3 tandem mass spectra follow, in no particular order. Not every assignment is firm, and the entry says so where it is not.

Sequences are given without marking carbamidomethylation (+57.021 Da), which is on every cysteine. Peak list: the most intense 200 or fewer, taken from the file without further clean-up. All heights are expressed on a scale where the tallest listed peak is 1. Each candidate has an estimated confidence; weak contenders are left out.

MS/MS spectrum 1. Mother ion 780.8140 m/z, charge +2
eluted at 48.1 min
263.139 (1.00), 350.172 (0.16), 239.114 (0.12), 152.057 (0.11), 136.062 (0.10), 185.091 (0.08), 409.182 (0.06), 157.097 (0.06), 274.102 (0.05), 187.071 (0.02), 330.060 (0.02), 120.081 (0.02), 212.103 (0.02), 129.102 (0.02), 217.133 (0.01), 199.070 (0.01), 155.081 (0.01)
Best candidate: THS[Phospho]TSSSLGSGESPF
Estimated confidence: 0.20
Other candidates: THSTSSS[Phospho]LGSGESPF, 0.10; THST[Phospho]SSSLGSGESPF, 0.10; THSTSS[Phospho]SLGSGESPF, 0.10; none of these, 0.50
These differ only in where the modification sits.
Ions assigned, assuming the first:
120.081,F immonium
157.097,internal SP-28
185.091,internal SP
187.071,internal GE
239.114,b2
263.139,y2
274.102,internal SGE
350.172,y3
409.182,b4-98

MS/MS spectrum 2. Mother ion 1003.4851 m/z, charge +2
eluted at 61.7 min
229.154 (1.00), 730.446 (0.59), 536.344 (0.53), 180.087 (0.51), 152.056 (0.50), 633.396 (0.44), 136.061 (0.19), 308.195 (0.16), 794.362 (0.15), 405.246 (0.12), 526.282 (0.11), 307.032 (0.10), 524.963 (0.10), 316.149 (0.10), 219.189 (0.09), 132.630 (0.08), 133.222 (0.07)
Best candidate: RGSLGEEGS[Phospho]EPPPPPPLPL
Estimated confidence: 0.55
Other candidates: RGS[Phospho]LGEEGSEPPPPPPLPL, 0.05; none of these, 0.40
These differ only in where the modification sits.
Ions assigned, assuming the first:
229.154,y2
308.195,internal PPL
536.344,y5
633.396,y6
730.446,y7

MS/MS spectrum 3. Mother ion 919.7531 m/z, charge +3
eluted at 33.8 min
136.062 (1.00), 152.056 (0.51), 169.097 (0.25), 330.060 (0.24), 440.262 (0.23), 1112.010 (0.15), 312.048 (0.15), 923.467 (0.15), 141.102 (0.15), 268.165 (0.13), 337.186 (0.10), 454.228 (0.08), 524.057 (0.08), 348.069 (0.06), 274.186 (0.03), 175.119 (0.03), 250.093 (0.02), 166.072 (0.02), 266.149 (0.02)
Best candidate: PAPAVGEAEDKENQQATSGPNQPS[Phospho]VR
Estimated confidence: 0.85
Other candidates: PAPAVGEAEDKENQQATS[Phospho]GPNQPSVR, 0.05
These differ only in where the modification sits.
Chemical formula: C110H178N35O46P
Calculated mass: 2756.2403 Da
Protein match: Y-box-binding protein 3 (YBX3, P16989)
Taxon: Homo sapiens
Ions assigned, assuming the first:
141.102,a2
169.097,b2
175.119,y1
266.149,b3
268.165,internal PAV
274.186,y2
337.186,b4
440.262,y4-98
454.228,internal PAVGE
923.467,y9-98

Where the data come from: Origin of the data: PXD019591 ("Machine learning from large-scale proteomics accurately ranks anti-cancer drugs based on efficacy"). The sample comes from Homo sapiens. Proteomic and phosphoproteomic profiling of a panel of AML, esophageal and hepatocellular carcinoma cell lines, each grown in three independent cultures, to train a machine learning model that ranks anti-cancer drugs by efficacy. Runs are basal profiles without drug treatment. The digesting enzyme was trypsin. MS used: Q Exactive Plus.